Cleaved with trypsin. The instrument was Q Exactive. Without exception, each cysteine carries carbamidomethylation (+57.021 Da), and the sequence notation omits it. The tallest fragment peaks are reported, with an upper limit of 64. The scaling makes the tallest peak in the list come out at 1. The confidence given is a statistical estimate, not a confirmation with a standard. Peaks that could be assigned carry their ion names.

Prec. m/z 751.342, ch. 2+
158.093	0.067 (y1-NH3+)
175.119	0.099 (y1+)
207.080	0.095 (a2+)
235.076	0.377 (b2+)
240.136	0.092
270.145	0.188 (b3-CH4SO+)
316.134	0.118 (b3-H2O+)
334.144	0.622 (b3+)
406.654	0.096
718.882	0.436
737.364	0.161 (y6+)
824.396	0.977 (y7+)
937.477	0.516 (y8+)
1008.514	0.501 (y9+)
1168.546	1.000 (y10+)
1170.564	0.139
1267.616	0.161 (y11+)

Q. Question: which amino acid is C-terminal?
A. Arginine, i.e. R.

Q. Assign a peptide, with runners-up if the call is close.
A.
  M(ox)SVCAISFTENAR, 0.99

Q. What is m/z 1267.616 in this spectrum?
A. The peak at m/z 1267.616 is y11+: the last 11 residues (VCAISFTENAR), charge 1+.

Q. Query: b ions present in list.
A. b2 and b3.